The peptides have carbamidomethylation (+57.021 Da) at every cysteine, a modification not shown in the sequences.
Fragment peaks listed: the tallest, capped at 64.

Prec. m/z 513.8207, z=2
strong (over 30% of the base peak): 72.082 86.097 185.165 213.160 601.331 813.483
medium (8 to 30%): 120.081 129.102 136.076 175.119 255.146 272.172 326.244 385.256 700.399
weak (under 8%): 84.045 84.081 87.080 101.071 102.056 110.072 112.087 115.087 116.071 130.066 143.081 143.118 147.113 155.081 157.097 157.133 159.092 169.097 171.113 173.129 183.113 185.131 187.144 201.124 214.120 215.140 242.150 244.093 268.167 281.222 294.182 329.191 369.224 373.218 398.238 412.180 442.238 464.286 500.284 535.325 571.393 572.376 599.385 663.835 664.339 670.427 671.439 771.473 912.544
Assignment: LVLVTDLPR picked at isotope +1 (90%)
Modified residues: none | Molecular formula: C47H84N12O13 | Calculated mass: 1024.6281 Da | Order not fixed by the main ion series: none
Peak labels: 72.082 is Imm-V; 86.097 is Imm-L/I; 112.087 is Imm-R-NH3; 173.129 is internal VT-CO; 175.119 is y1; 183.113 is internal VT-H2O; 185.165 is a2; 201.124 is internal VT; 213.160 is b2; 255.146 is y2-NH3; 272.172 is y2; 326.244 is b3; 385.256 is y3; 398.238 is y7-H2O²⁺; 500.284 is y4; 601.331 is y5; 700.399 is y6; 813.483 is y7; 912.544 is y8
Probably mixed in: AALTALLPTR, charge 2, m/z 513.82; its peaks: 143.081 is b2; 373.218 is y3; 599.385 is y5; 670.427 is y6; 771.473 is y7

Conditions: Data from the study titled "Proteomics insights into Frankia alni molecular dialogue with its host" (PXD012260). Derived from Frankia alni ACN14a. Experimental condition: strain: ACN14a. The proteins were cleaved with trypsin. Tandem mass spectra were obtained on Q Exactive.